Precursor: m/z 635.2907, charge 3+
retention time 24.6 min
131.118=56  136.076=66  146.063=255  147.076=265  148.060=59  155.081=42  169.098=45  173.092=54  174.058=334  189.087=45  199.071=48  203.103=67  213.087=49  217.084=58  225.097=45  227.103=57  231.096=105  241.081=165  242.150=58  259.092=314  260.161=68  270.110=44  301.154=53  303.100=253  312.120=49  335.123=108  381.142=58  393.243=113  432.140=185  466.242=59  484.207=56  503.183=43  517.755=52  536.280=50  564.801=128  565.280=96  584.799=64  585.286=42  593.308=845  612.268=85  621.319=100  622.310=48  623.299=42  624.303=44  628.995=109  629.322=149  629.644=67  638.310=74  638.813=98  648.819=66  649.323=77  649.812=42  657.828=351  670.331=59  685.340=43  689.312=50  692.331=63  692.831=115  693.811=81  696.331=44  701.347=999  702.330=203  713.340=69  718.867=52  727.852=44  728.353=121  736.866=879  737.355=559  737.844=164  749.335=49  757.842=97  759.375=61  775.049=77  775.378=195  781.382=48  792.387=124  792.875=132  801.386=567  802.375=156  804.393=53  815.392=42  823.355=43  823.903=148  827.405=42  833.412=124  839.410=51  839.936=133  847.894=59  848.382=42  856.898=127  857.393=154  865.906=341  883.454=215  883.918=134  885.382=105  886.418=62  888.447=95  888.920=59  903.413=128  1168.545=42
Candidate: (ac)-MEEASEGGGNDRVRNLQ
Posterior probability: 99%
Other contenders: n/a
PTMs: acetylation on the N-terminus
Molecular formula: C74H122N26O31S
Precursor mass error: +0.7 ppm
Cleavages seen: 11 of 16
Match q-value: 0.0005
Observed mass: 1902.850 Da
Residues the ladder does not order: G9-D11, R12-N15
Explained peaks: 146.063 = a1 | 147.076 = y1 | 174.058 = b1 | 189.087 = int SE-CO | 199.071 = int SE-H2O | 217.084 = int SE | 231.096 = int EE-CO | 241.081 = int EE-H2O | 242.150 = y2-H2O | 259.092 = int EE | 260.161 = y2 | 303.100 = b2 | 393.243 = y6^2 | 432.140 = b3 | 503.183 = b4 | 536.280 = y9^2 | 564.801 = y10^2 | 584.799 = y11-NH3^2 | 593.308 = y11^2 | 648.819 = y12-H2O^2 | 649.323 = y12-NH3^2 | 657.828 = y12^2 | 692.331 = y13-H2O^2 | 692.831 = y13-NH3^2 | 701.347 = y13^2 | 727.852 = y14-H2O^2 | 728.353 = y14-NH3^2 | 736.866 = y14^2 | 792.387 = y15-H2O^2 | 792.875 = y15-NH3^2 | 801.386 = y15^2 | 856.898 = y16-H2O^2 | 857.393 = y16-NH3^2 | 865.906 = y16^2

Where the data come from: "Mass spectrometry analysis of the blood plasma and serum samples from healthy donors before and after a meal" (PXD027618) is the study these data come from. The origin of the sample is Homo sapiens. Healthy donors gave serum before a meal and 3, 5, 7 and 9 h after a meal to follow how microbiota-derived (non-human) peptides in the bloodstream change over time after food intake. Serum peptidomes were searched against a combined human and human-microbiota protein database. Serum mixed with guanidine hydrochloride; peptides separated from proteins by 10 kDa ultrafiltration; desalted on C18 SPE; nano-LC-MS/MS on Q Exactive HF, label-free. Recorded for this sample: material: blood serum; clinical group: healthy; extract: endogenous peptides (below 10 kDa ultrafiltrate, C18 desalted). The peptides were analyzed without enzymatic digestion. Instrument = Q Exactive HF.